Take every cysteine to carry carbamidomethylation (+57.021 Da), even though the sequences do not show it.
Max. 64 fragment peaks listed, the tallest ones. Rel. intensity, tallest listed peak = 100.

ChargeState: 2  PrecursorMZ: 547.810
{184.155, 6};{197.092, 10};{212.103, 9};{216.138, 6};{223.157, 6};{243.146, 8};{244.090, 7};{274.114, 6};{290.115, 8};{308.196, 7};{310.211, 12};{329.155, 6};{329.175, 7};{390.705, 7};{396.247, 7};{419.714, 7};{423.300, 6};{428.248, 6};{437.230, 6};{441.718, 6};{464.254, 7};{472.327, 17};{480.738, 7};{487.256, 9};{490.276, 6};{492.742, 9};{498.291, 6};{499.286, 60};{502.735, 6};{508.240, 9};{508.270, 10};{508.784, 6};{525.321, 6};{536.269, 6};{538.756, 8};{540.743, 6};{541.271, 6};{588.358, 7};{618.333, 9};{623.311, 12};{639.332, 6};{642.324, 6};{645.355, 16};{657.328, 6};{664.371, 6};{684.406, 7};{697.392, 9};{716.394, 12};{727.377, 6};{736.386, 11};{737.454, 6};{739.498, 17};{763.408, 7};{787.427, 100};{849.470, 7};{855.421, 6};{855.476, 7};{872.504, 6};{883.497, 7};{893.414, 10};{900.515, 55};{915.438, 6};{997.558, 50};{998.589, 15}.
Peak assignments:
y4: 472.33
y6: 716.39
y7: 787.43
y8: 900.52
y9: 997.56
y9^2: 499.29
b3: 308.20
b5: 508.27
b6: 623.31
b7: 736.39
b8: 849.47
y8-NH3: 883.50
y9-H2O^2: 490.28
PLAEDL internal: 639.33
Best match: PPLAEDLLAR
Confidence in the match: secure
Runners-up: none close
Mods: none; Explained intensity: 49%; Bond coverage: 8 of 9; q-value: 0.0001; From protein: Arf-GAP with Rho-GAP domain, ANK repeat and PH domain-containing protein 1 (ARAP1, Q96P48); Observed mass: 1093.605 Da; Specificity: one end was not made by the enzyme; Residues whose order the peaks leave open: A9-R10

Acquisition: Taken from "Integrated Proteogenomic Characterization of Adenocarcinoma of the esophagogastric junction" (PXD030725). Sample organism: Homo sapiens. The sample: material: esophagogastric junction tissue. The proteins were cleaved with trypsin. The instrument was autoflex.